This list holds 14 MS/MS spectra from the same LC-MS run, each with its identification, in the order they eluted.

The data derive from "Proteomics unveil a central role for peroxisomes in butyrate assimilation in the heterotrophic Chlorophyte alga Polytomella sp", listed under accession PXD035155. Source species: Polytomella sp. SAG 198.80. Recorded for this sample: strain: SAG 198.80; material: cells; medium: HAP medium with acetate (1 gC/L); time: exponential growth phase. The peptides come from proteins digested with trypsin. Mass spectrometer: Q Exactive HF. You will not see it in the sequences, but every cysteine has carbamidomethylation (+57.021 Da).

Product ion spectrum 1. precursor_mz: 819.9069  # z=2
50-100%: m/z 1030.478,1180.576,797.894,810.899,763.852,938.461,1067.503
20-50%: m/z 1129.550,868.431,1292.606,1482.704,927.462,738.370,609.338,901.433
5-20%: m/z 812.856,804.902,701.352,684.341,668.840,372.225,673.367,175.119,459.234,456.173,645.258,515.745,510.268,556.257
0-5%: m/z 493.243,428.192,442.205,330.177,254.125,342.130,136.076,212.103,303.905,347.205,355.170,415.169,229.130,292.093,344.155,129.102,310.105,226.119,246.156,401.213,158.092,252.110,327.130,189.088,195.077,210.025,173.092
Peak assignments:
175.119	y1+ +R
246.156	y2+ +A
347.205	y3+ +T
510.268	y4+ +Y
609.338	y5+ +V
738.370	y6+ +E
938.461	y8+ +AE
1067.503	y9+ +E
1180.576	y10+ +L
668.840	y11++ +R
189.088	b2+ +ST
459.234	b4+ +NR
701.352	b6+ +LE
901.433	b8+ +AE
1030.478	b9+ +E
515.745	b9++
1129.550	b10+ +V
1292.606	b11+ +Y
158.092	y1-NH3+
229.130	y2-NH3+
330.177	y3-NH3+
493.243	y4-NH3+
442.205	b4-NH3+
684.341	b6-NH3+
673.367	a6+
810.899	precursor-H2O++
173.092	int. TA
136.076	Imm-Y
Peptide: STNRLEAEEVYTAR, 0.99
Elemental formula: C68H111N21O26
Mass error: -1.0 ppm

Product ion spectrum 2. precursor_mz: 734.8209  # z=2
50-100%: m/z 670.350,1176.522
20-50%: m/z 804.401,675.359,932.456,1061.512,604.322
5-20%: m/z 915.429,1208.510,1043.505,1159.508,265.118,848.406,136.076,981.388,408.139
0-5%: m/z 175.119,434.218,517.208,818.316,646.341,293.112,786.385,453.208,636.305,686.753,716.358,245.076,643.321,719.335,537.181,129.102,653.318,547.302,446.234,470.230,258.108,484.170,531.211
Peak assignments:
175.119	y1+ +R
434.218	y3+ +QM
547.302	y4+ +I
604.322	y5+ +G
675.359	y6+ +A
804.401	y7+ +E
932.456	y8+ +Q
1061.512	y9+ +E
1176.522	y10+ +D
293.112	b2+ +YE
408.139	b3+ +D
537.181	b4+ +E
786.385	y7-H2O+
915.429	y8-NH3+
1159.508	y10-NH3+
265.118	a2+
245.076	int. ED
258.108	int. EQ
136.076	Imm-Y
Peptide: YEDEQEAGIQMR, 0.99
Elemental formula: C60H93N17O24S
Mass error: -1.9 ppm

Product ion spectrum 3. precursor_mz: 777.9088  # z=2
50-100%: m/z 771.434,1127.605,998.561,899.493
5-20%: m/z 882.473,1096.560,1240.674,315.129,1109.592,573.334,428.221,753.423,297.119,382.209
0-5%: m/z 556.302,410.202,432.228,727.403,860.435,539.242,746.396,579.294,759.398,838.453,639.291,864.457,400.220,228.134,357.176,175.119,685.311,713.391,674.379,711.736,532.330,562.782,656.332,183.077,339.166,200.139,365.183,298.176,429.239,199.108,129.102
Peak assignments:
175.119	y1+ +R
573.334	y5+
674.379	y6+ +T
771.434	y7+ +P
899.493	y8+ +Q
998.561	y9+ +V
1127.605	y10+ +E
1240.674	y11+ +I
713.391	y13++ +AN
315.129	b3+ +EAN
656.332	b6+ +IEV
556.302	y5-NH3+
753.423	y7-H2O+
882.473	y8-NH3+
1109.592	y10-H2O+
183.077	b2-H2O+
297.119	b3-H2O+
410.202	b4-H2O+
539.242	b5-H2O+
639.291	b6-NH3+
199.108	int. PT
200.139	int. NI-CO
228.134	int. NI
339.166	int. NIE-H2O
357.176	int. NIE
Peptide: EANIEVQPTPSTIR, 0.99
Elemental formula: C66H111N19O24
Mass error: -1.2 ppm

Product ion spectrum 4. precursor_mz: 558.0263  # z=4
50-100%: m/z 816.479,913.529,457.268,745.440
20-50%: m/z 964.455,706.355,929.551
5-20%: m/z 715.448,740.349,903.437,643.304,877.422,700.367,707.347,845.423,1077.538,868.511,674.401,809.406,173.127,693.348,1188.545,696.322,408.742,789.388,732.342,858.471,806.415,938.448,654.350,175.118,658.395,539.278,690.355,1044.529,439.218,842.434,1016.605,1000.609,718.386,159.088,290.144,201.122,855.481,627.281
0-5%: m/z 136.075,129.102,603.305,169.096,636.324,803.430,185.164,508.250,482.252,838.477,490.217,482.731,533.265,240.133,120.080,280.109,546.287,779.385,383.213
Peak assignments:
175.118	y1+ +R
290.144	y2+ +D
533.265	y4+ +KD
696.322	y5+ +Y
809.406	y6+ +L
938.448	y7+ +E
1188.545	y9+ +SY
643.304	y10++ +P
732.342	b6+
845.423	b7+ +L
120.080	Imm-F
136.075	Imm-Y
Peptide: YFHQGVLVPSYELYKDDR, 0.90
Elemental formula: C104H149N25O30
Mass error: -6.3 ppm
Likely co-fragmented peptide: TVPAALETALK, 2+, precursor 557.33. Ions: b2+ 201.122, y6+ 674.401, y7+ 745.440, y8+ 816.479, y9+ 913.529

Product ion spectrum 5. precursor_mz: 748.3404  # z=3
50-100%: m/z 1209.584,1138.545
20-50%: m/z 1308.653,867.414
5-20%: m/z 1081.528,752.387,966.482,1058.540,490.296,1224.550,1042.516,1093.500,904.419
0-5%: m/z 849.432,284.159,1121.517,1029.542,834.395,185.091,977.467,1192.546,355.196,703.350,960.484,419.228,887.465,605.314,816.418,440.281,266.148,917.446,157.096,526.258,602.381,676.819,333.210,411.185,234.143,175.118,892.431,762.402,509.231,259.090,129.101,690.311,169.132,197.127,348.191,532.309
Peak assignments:
234.143	y2+ +SK
333.210	y3+ +V
602.381	y6+ +LGV
1093.500	y10+
1224.550	y11+ +M
676.819	y12++ +K
834.395	y15++ +SLD
259.090	b2+ +EE
129.101	y1-H2O+
411.185	b4-H2O+
Peptide: EELGM[+15.9949]SLDKMDESCLGVVSK, 0.90
Elemental formula: C91H155N23O36S3
Mass error: -7.7 ppm

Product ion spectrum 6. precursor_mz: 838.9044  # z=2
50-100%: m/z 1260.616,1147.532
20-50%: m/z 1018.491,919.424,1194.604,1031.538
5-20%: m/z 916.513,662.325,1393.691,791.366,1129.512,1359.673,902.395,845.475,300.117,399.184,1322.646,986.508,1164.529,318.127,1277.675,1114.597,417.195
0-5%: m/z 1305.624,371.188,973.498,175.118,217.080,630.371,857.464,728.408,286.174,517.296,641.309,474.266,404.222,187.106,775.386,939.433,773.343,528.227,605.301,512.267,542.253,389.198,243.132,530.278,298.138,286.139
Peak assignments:
175.118	y1+ +R
474.266	y4+ +ALD
605.301	y5+ +M
662.325	y6+ +G
791.366	y7+ +E
919.424	y8+ +Q
1018.491	y9+ +V
1147.532	y10+ +E
1260.616	y11+ +I
1359.673	y12+ +V
217.080	b2+ +TD
318.127	b3+ +T
417.195	b4+ +V
530.278	b5+ +I
902.395	y8-NH3+
300.117	b3-H2O+
399.184	b4-H2O+
512.267	b5-H2O+
641.309	b6-H2O+
389.198	a4+
243.132	int. IE
Peptide: TDTVIEVQEGMALDR, 0.99
Elemental formula: C69H117N19O27S
Mass error: -8.6 ppm

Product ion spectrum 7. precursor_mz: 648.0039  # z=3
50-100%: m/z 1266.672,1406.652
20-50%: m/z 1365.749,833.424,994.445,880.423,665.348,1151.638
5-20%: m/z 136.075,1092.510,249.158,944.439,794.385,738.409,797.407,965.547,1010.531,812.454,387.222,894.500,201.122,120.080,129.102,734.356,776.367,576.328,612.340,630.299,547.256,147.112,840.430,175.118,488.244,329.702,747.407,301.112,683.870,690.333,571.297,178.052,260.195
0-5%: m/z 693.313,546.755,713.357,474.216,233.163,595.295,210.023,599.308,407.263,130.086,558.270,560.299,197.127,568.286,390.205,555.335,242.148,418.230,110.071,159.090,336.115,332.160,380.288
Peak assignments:
147.112	y1+ +K
260.195	y2+ +I
407.263	y3+ +F
738.409	y6+ +PYA
894.500	y7+ +R
965.547	y8+ +A
1151.638	y10+ +SV
576.328	y10++
1266.672	y11+ +D
1365.749	y12+ +V
747.407	y13++ +Q
833.424	y15++ +GD
129.102	y1-H2O+
130.086	y1-NH3+
249.158	a2+
301.112	int. GDQ
332.160	int. PYA
336.115	int. YGD
120.080	Imm-F
136.075	Imm-Y
Peptide: LYGDQVDSVARPYAFIK, 0.99
Elemental formula: C90H136N22O26
Mass error: -5.0 ppm

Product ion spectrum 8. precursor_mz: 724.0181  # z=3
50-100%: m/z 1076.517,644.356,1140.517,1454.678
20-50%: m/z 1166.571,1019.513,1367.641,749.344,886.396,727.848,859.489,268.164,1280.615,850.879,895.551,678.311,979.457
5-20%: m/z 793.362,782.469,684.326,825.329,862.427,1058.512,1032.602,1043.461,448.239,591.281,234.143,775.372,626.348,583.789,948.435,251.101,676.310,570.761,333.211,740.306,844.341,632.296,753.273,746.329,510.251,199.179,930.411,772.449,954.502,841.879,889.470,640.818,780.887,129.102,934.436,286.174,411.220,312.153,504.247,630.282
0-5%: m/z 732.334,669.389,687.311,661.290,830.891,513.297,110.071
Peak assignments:
234.143	y2+ +SK
333.211	y3+ +V
448.239	y4+ +D
644.356	y6+ +PV
772.449	y7+ +K
859.489	y8+ +S
1019.513	y9+ +C
510.251	y9++
1166.571	y10+ +F
583.789	y10++
1280.615	y11+ +N
640.818	y11++
1367.641	y12+ +S
684.326	y12++
1454.678	y13+ +S
727.848	y13++
793.362	y14++ +M
850.879	y15++ +D
886.396	y16++ +A
286.174	b3+ +ATL
129.102	y1-H2O+
626.348	y6-H2O+
632.296	y11-NH3++
841.879	y15-H2O++
934.436	y17-NH3++
268.164	b3-H2O+
312.153	int. PVD
411.220	int. PVDV
Peptide: ATLIADMSSNFCSKPVDVSK, 0.99
Elemental formula: C92H152N24O32S2
Mass error: -5.6 ppm

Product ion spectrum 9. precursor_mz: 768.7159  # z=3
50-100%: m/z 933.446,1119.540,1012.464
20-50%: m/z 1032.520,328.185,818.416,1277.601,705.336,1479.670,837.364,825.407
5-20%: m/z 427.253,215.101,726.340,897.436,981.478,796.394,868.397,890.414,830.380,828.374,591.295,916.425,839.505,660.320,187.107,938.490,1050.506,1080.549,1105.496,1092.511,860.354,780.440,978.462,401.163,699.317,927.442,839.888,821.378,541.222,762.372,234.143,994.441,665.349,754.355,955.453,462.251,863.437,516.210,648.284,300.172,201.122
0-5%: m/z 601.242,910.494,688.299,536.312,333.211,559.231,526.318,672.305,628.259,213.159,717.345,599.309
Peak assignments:
234.143	y2+ +SK
333.211	y3+ +V
462.251	y4+ +E
591.295	y5+ +E
705.336	y6+ +N
818.416	y7+ +L
933.446	y8+ +D
1032.520	y9+ +V
1119.540	y10+ +S
1277.601	y12+ +GT
1479.670	y14+ +SD
215.101	b2+ +DV
328.185	b3+ +L
427.253	b4+ +V
526.318	b5+ +V
916.425	y8-NH3+
830.380	y16-H2O++
187.107	a2+
201.122	int. VT
213.159	int. VL
401.163	int. PTSD
559.231	int. PTSDGT
Peptide: DVLVVTPTSDGTSVDLNEEVSK, 0.99
Elemental formula: C97H162N24O40
Mass error: -5.3 ppm

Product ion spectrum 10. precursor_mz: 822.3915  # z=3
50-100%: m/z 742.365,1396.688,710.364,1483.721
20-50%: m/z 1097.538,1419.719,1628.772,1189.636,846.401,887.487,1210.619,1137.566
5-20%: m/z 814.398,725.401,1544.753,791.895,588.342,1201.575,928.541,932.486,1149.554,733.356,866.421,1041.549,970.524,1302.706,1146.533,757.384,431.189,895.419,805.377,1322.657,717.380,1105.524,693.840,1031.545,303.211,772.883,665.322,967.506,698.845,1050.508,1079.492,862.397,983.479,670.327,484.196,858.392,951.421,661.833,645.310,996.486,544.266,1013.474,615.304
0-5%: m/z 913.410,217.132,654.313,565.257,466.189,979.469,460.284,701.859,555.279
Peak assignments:
460.284	y4+
588.342	y5+ +Q
725.401	y6+ +H
665.322	y12++
693.840	y13++ +G
1483.721	y14+ +P
742.365	y14++
1079.492	b10+
1097.538	y9-NH3+
1419.719	y14-CH4SO+
710.364	y14-CH4SO++
733.356	y14-H2O++
1628.772	y15-H2O+
484.196	b5-H2O+
Peptide: EGVDTVFAYPGGASM[+15.9949]EIHQALTR, 0.90
Elemental formula: C107H165N29O36S
Mass error: -6.7 ppm

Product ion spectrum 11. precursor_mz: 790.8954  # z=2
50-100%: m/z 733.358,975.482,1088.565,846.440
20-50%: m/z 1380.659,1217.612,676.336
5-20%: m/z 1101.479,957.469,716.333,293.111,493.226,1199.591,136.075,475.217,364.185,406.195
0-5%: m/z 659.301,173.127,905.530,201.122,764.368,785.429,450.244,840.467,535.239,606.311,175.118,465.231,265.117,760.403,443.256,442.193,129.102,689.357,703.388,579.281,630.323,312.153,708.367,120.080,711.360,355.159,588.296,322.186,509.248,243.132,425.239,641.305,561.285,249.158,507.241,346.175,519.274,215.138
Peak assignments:
175.118	y1+ +R
322.186	y2+ +F
450.244	y3+ +Q
579.281	y4+ +E
676.336	y5+ +P
733.358	y6+ +G
846.440	y7+ +I
975.482	y8+ +E
1088.565	y9+ +I
1217.612	y10+ +E
1380.659	y11+ +Y
201.122	b2+ +SI
364.185	b3+ +Y
493.226	b4+ +E
606.311	b5+ +I
716.333	y6-NH3+
957.469	y8-H2O+
1199.591	y10-H2O+
346.175	b3-H2O+
475.217	b4-H2O+
588.296	b5-H2O+
173.127	a2+
465.231	a4+
215.138	int. EI-CO
243.132	int. EI
265.117	int. YE-CO
293.111	int. YE
355.159	int. PEQ
406.195	int. IYE
519.274	int. IYEI
535.239	int. YEIE
120.080	Imm-F
136.075	Imm-Y
Peptide: SIYEIEIGPEQFR, 0.99
Elemental formula: C72H109N17O23
Mass error: -7.6 ppm

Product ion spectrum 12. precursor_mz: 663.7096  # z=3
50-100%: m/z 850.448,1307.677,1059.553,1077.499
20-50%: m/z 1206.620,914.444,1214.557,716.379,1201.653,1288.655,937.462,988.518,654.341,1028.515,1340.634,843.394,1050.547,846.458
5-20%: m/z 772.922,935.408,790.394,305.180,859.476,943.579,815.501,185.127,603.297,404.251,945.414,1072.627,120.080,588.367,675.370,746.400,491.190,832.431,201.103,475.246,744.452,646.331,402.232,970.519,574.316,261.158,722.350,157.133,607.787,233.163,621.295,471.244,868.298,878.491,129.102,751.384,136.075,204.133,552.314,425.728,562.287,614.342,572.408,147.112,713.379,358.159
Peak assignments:
147.112	y1+ +K
204.133	y2+ +G
305.180	y3+ +T
404.251	y4+ +V
588.367	y6+ +AI
815.501	y8+ +NI
943.579	y9+ +K
1072.627	y10+ +E
1201.653	y11+ +E
716.379	y13++ +TE
772.922	y14++ +L
846.458	y15++ +F
185.127	b2+ +IA
1288.655	b11+
129.102	y1-H2O+
1028.515	b9-H2O+
157.133	a2+
120.080	Imm-F
Peptide: IALFLTEEEKNIAIVTGK, 0.99
Elemental formula: C91H153N21O28
Mass error: -6.2 ppm
Likely co-fragmented peptide: AGAEGLALTFAEDGDKALLK, 3+, precursor 664.02. Ions: y5+ 572.408, y7+ 744.452, y9+ 988.518, y11+ 1206.620, y12+ 1307.677

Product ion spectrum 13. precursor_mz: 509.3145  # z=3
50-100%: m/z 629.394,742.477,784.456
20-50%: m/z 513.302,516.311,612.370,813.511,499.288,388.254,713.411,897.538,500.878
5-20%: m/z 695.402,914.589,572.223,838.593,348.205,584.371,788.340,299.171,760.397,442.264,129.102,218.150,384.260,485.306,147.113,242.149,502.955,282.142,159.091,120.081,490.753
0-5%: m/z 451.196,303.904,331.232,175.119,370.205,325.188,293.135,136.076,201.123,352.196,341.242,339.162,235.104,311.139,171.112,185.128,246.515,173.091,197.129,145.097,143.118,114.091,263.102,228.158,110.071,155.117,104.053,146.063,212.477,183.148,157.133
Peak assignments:
147.113	y1+ +K
218.150	y2+ +A
331.232	y3+ +L
388.254	y4+ +G
516.311	y5+ +Q
629.394	y6+ +L
742.477	y7+ +L
813.511	y8+ +A
442.264	b4+
513.302	b5+ +A
612.370	b6+ +V
713.411	b7+ +T
784.456	b8+ +A
897.538	b9+ +L
129.102	y1-H2O+
201.123	y2-NH3+
499.288	y5-NH3+
695.402	b7-H2O+
348.205	b7-H2O++
485.306	a5+
584.371	a6+
143.118	int. AV-CO
145.097	int. TA-CO
157.133	int. AL-CO
171.112	int. AV
173.091	int. TA
185.128	int. AL
242.149	int. LQ
299.171	int. LQG
370.205	int. QGLA
Peptide: KLEAAVTALLQGLAK, 0.99
Elemental formula: C69H124N18O20
Mass error: -1.5 ppm

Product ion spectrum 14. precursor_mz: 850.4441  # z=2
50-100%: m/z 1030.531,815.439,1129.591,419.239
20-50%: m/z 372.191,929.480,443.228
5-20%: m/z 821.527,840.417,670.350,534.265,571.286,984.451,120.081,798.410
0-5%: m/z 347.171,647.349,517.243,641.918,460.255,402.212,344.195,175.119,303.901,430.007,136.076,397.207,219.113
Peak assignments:
175.119	y1+ +R
419.239	y3+ +PF
534.265	y4+ +D
647.349	y5+ +I
815.439	y7+ +PA
929.480	y8+ +N
1030.531	y9+ +T
1129.591	y10+ +V
372.191	b3+ +[-17.0265]-QLF
443.228	b4+ +A
571.286	b5+ +Q
670.350	b6+ +V
402.212	y3-NH3+
517.243	y4-NH3+
798.410	y7-NH3+
344.195	a3+
219.113	int. FA
347.171	int. FAQ
397.207	int. PAID
460.255	int. LFAQ
120.081	Imm-F
Peptide: [-17.0265]-QLFAQVTNPAIDPFR, 0.99
Elemental formula: C79H118N20O22
Mass error: +0.4 ppm